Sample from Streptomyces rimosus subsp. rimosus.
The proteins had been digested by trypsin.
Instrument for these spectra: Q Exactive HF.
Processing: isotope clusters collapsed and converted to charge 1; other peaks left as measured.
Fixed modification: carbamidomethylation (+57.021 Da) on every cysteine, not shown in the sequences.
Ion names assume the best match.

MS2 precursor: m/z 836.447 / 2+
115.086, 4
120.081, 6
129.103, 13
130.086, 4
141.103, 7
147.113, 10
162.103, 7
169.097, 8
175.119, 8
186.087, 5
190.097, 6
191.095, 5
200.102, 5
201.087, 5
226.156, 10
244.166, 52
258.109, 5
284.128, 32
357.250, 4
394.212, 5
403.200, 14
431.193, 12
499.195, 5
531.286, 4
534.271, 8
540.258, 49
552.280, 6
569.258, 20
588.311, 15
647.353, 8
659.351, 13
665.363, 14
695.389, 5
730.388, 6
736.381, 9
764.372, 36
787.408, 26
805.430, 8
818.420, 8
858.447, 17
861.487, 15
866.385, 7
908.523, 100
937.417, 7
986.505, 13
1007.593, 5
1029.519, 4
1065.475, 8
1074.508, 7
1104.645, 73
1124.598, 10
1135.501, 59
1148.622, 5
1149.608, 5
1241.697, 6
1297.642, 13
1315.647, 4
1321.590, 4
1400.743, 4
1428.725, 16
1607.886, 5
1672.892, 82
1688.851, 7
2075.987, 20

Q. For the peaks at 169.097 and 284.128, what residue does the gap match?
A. The separation is 115.031, consistent with aspartate (D) at residue mass 115.027.

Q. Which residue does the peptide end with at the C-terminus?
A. K (lysine).

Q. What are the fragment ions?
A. 147.113 y1 +K; 244.166 y2 +P; 357.250 y3 +L; 908.523 y9; 1007.593 y10 +V; 1104.645 y11 +P; 1241.697 y12 +H; 169.097 b2 +PA; 284.128 b3 +D; 431.193 b4 +F; 764.372 b7 +HPV; 1029.519 b10 +PPA; 1315.647 b13 +QGT; 1428.725 b14 +L; 129.103 y1-H2O; 130.086 y1-NH3; 226.156 y2-H2O; 1297.642 b13-H2O; 141.103 a2; 403.200 a4; 736.381 a7; 1400.743 a14; 186.087 internal-QG; 200.102 internal-AQ; 394.212 internal-PPAQ; 552.280 internal-PPAQGT; 120.081 F immonium

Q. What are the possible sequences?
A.
1. PADFHPVPPAQGTLPK, 99%